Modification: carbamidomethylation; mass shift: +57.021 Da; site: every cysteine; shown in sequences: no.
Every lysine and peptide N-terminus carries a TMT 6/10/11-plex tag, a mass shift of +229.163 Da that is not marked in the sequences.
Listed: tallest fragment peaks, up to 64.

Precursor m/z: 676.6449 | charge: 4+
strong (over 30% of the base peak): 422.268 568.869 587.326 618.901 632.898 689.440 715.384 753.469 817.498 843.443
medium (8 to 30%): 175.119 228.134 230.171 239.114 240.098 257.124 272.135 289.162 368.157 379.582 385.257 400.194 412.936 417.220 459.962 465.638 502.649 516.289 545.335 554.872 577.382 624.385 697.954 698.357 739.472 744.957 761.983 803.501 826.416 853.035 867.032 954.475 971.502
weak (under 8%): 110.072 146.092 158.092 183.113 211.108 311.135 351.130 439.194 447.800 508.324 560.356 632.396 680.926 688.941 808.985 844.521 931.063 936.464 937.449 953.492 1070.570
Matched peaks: y1 +R 175.12 | y2 +N 289.16 | y3 +Q 417.22 | y4 +V 516.29 | y5 +A 587.33 | y6 +Q 715.38 | y7 +Q 843.44 | y8 +Q 971.50 | y9 +V 1070.57 | b6(2+) 568.87 | b6(3+) 379.58 | b7(2+) +Q 632.90 | b7(3+) 422.27 | b8(2+) +I 689.44 | b8(3+) 459.96 | b9(2+) +Q 753.47 | b9(3+) 502.65 | b10(2+) +Q 817.50 | b10(3+) 545.34 | b11(2+) +V 867.03 | b12(2+) +Q 931.06 | y1-NH3 158.09 | y2-NH3 272.14 | y3-NH3 400.19 | y6-NH3 698.36 | y7-NH3 826.42 | y8-NH3 954.48 | b4-NH3(2+) 447.80 | b6-NH3(2+) 560.36 | b7-NH3(2+) 624.39 | b8-NH3(2+) 680.93 | b9-NH3(2+) 744.96 | b10-NH3(2+) 808.99 | internal-QV 228.13 | internal-QQ 257.12 | whole tag 230.17
Proposed sequence: KRPAPQQIQQVQQQAVQNR
Certainty: 0.99
Elemental formula: C110[13C]8H201N37[15N]2O33 | Theoretical neutral mass: 2702.5458 Da | Mass error: +1.7 ppm | Intensity explained: 70% | Cleavages seen: 13 of 18 | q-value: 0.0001 | Protein: SWI/SNF-related matrix-associated actin-dependent regulator of chromatin subfamily D member 1 (SMARCD1, Q96GM5) | Residues: 101-119 | Organism: Homo sapiens | Residues whose order the peaks leave open: K1-Q6

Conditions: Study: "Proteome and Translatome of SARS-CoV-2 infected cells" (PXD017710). Species of origin: Homo sapiens. Sample conditions: run type: fraction series; material: cells; fraction: 8. Protein cleavage by trypsin. Spectra were acquired by HCD fragmentation; the instrument was Q Exactive HF.